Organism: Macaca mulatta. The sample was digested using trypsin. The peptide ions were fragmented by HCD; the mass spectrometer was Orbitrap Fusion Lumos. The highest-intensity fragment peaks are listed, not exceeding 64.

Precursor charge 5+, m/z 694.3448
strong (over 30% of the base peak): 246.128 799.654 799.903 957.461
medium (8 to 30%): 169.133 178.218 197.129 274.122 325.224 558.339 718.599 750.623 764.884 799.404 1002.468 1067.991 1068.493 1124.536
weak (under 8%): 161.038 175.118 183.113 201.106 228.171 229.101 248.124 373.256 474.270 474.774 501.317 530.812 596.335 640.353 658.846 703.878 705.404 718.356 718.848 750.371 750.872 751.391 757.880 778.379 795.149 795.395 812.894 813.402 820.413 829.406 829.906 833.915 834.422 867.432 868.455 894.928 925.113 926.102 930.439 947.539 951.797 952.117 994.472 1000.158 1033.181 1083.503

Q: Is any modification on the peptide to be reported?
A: Yes, the following: carbamidomethylation on C1.

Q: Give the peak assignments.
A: 175.118 -> y1+, 373.256 -> y3+, 501.317 -> y4+, 558.339 -> y5+, 705.404 -> y6+, 658.846 -> y10++, 764.884 -> y12++, 829.406 -> y13++, 894.928 -> y14++, 930.439 -> y15++, 1002.468 -> y17++, 1067.991 -> y18++, 1124.536 -> y19++, 925.113 -> y24+++, 957.461 -> y25+++, 1000.158 -> y26+++, 1033.181 -> y27+++, 274.122 -> b2+, 867.432 -> b23+++, 820.413 -> y13-H2O++, 246.128 -> a2+, 169.133 -> int. PV-CO, 197.129 -> int. PV, 228.171 -> int. VK, 325.224 -> int. PVK, 829.906 -> y13++ M+1, 1068.493 -> y18++ M+1

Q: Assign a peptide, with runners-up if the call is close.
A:
#1 C(cam)LPVKPPENGKIMSGAMEPDREYYFGQVVR - almost certain

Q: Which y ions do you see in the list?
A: y1, y3, y4, y5, y6, y10, y12, y13, y14, y15, y17, y18, y19, y24, y25, y26 and y27.

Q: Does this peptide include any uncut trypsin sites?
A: 2 (after K11 and R21).

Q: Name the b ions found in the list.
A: b2 and b23.